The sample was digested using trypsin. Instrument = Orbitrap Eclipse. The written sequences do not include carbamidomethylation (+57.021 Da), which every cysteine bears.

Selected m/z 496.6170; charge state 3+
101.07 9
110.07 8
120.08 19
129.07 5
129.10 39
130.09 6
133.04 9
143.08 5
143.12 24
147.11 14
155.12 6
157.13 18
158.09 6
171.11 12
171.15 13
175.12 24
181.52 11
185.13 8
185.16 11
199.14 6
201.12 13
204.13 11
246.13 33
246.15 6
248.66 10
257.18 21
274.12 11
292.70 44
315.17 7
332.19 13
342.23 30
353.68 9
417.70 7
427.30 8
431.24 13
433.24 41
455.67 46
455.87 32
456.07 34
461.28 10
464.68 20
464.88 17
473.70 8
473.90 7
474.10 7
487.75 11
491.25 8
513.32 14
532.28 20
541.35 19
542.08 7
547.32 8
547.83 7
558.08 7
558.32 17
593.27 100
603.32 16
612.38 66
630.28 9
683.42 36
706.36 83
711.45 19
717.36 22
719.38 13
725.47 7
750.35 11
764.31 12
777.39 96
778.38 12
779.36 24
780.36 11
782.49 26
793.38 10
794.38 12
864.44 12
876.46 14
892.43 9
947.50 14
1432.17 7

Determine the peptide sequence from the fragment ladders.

The 3+ precursor at m/z 496.6170 corresponds to a neutral mass of 1486.829 Da.

y ions in order from the C-terminus, measured from water plus a proton (19.018):
y1 147.11: +128.09 = K
y2 204.13: +57.02 = G
y3 332.19: +128.06 = Q
y4 433.24: +101.05 = T
y5 593.27: +160.03 = C(+57.02)
y6 706.36: +113.09 = L/I
y7 777.39: +71.03 = A
y8 876.46: +99.07 = V
y9 947.50: +71.04 = A
Intact peptide (MH+) less the final y ion: 540.34 = an unread stretch

b ladder as read from the N-terminus, with a proton (1.007) as the base:
b? 541.35: +540.34 = an unread stretch
b? 612.38: +71.03 = A
b? 711.45: +99.07 = V
b? 782.49: +71.04 = A

What the steps support is <540.34>AVALCTQGK; they leave the rest open. L = Leu or Ile.

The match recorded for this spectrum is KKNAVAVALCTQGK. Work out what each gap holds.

The gap of 540.34 is KKNAV, calculated 540.338.
Its calculated mass is 1486.829 Da, and the precursor gives 1486.829.

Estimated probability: 99%
Marked peaks:
101.07 imm(Q)
129.10 b2²⁺
130.09 y1-NH3
133.04 imm(C(cam))
147.11 y1
204.13 y2
315.17 y3-NH3
332.19 y3
353.68 y6²⁺
433.24 y4
541.35 b5
593.27 y5
612.38 b6
706.36 y6
711.45 b7
777.39 y7
782.49 b8
876.46 y8
947.50 y9